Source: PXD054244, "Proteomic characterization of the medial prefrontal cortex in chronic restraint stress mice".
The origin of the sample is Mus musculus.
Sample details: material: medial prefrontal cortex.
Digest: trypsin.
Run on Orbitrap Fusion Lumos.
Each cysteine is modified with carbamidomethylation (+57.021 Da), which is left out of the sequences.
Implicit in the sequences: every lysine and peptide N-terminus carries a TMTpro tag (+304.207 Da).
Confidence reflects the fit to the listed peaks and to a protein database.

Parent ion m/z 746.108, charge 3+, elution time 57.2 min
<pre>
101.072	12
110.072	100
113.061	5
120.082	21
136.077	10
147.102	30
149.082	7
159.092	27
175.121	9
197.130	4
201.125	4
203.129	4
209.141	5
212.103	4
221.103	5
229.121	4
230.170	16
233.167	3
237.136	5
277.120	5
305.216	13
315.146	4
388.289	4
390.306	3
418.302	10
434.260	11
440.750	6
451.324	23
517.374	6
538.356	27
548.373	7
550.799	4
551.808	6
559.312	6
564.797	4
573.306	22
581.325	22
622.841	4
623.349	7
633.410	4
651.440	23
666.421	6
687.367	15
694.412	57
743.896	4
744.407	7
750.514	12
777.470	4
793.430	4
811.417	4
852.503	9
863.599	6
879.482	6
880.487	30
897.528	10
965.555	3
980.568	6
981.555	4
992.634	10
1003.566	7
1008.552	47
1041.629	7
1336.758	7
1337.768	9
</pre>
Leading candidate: EFLWQHVELVLSK
Certainty: 0.99
Modifications: only the fixed ones
Molecular formula: C94[13C]14H168N20[15N]4O26
Calculated mass: 2235.2913 Da
Explained intensity: 69%
Cleavages seen: 12 of 12
From protein: Nonsense-mediated mRNA decay factor SMG8 (Smg8, Q8VE18)
Protein positions: 412-424
Organism: Mus musculus
Order not shown by the fragments: none
Labelled peaks:
ion	m/z
immonium Q	101.072
immonium H	110.072
immonium F	120.082
immonium W	159.092
int LS	201.125
int HV-CO	209.141
int VE	229.121
int HV	237.136
tag ion	305.216
int WQ	315.146
b1	434.260
y1	451.324
y2	538.356
b6-NH3++	564.797
b6++	573.306
b2	581.325
b7++	622.841
y3	651.440
a3	666.421
b8++	687.367
b3	694.412
b9++	743.896
y4	750.514
b10++	793.430
a4	852.503
y5	863.599
b4	880.487
y6	992.634
b5	1008.552